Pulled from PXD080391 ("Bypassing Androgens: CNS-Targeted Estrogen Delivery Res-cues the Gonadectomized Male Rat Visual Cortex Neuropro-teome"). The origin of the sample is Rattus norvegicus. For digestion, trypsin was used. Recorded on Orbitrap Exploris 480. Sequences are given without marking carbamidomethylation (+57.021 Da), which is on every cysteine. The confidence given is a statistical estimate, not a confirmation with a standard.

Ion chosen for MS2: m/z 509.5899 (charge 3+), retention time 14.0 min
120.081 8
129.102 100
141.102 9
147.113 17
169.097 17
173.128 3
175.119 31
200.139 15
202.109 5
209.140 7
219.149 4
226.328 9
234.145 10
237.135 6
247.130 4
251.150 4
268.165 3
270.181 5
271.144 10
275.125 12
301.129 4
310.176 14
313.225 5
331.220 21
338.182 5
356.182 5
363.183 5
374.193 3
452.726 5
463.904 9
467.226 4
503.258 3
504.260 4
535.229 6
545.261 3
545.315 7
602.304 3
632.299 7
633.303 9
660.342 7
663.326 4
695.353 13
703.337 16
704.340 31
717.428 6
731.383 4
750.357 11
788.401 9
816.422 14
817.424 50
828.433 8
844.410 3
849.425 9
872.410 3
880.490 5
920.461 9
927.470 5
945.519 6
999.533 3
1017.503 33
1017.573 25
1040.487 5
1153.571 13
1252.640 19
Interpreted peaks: 175.12 [y1], 331.22 [y2], 1252.64 [y10], 1153.57 [y9], 695.35 [y11²⁺], 275.13 [b2], 788.40 [y6], 463.90 [y11³⁺], 545.32 [y4], 660.34 [y5], 1040.49 [y8], 356.18 [b3-H2O], 247.13 [a2], 374.19 [b3]
Shortlist: {"HHVLHDQDVDRR": "99%"}
Formula: C63H99N25O20
Precursor error: -1.3 ppm
Cleavages seen: 9 of 11
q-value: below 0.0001
Protein: 2-oxoglutarate dehydrogenase-like, mitochondrial (Ogdhl, D3ZQD3)
Position in protein: 674-685
Taxon: Rattus norvegicus
Measured neutral mass: 1525.748 Da
Order not fixed by the main ion series: H5-D6, V9-D10
Probably co-isolated: AKLAEQAER, charge 2, m/z 508.28; its peaks: 200.14 [b2], 313.23 [b3], 503.26 [y4], 632.30 [y5], 703.34 [y6], 816.42 [y7]